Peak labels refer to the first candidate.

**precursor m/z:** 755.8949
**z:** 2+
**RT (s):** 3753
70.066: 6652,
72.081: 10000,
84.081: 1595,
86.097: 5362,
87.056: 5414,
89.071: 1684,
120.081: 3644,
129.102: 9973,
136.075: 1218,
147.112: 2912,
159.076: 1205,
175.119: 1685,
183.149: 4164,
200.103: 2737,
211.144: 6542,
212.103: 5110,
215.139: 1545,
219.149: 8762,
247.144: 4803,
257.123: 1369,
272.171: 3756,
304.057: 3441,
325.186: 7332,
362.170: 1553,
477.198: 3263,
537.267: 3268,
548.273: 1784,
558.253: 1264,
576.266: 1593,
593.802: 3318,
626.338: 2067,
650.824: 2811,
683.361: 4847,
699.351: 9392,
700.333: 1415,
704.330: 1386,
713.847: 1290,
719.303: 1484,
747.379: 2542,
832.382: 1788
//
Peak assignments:
175.119 → y1
272.171 → y2
626.338 → y5
683.361 → y6
593.802 → y10++
650.824 → y11++
699.351 → y12++
211.144 → b2
325.186 → b3
537.267 → b5
700.333 → b6
183.149 → a2
747.379 → parent-NH3++
212.103 → internal PN
70.066 → immonium P
84.081 → immonium K-NH3
86.097 → immonium L/I
87.056 → immonium N
136.075 → immonium Y
Rank 1: IPNPDYKGPWAPR [very strong]
Modified residues: none; Mass error: +1.6 ppm; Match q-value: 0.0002; From protein: Calnexin (CNE1, J9VLH0); Location: 356-368; Taxon: Cryptococcus neoformans; Measured neutral mass: 1509.775 Da; Order taken from the database: P4-D5, P9-A11

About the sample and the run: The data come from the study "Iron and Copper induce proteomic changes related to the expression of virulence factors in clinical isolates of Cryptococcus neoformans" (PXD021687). The biological material was derived from Cryptococcus neoformans VNI. The sample: strain: clinical isolate 2807 (VNI); material: cytoplasmic protein extract of yeast cells; medium: minimal medium. The peptides result from digestion with trypsin. The instrument in this experiment was Q Exactive HF.